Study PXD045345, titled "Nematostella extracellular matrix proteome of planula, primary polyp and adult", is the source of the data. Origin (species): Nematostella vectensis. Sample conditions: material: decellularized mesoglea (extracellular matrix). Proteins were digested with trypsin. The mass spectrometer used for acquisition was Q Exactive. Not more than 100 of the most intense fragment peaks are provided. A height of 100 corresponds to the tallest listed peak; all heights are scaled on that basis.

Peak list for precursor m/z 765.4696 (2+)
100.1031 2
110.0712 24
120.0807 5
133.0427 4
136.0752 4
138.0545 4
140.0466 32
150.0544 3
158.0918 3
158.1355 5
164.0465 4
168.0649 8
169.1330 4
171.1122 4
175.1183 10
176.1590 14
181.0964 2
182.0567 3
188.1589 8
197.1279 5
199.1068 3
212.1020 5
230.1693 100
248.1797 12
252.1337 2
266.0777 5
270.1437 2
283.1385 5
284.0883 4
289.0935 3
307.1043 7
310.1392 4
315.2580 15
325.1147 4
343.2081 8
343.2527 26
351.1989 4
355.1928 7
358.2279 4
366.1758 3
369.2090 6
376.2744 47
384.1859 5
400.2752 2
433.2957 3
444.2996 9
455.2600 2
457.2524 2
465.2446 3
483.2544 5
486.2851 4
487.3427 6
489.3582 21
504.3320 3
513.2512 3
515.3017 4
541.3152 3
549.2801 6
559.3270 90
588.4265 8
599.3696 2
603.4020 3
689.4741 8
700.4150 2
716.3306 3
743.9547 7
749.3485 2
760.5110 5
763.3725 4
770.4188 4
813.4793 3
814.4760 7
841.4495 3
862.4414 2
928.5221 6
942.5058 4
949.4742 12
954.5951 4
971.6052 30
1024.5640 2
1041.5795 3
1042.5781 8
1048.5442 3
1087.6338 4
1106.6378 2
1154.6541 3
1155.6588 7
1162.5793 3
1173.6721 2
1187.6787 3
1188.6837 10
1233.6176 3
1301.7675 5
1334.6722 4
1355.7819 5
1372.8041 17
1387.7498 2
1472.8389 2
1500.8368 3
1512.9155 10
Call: (+229.16)-LTDPNATVIK(+229.16) (confident)
Modified residues: a TMT 6/10/11-plex tag on the N-terminus and a TMT 6/10/11-plex tag on K10
Molecular formula: C63[13C]8H122N14[15N]2O20
Monoisotopic mass: 1528.9230 Da
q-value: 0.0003
Observed mass: 1528.925 Da
What each peak is:
  376.2744 y(1)
  489.3582 y(2)
  588.4265 y(3)
  689.4741 y(4)
  760.5110 y(5)
  971.6052 y(7)
  1187.6787 y(9)
  343.2527 b(1)
  444.2996 b(2)
  559.3270 b(3)
  770.4188 b(5)
  942.5058 b(7)
  1041.5795 b(8)
  1154.6541 b(9)
  541.3152 b(3)-H2O
  315.2580 a(1)
  283.1385 internal-PNA
  384.1859 internal-PNAT
  483.2544 internal-PNATV
  230.1693 whole tag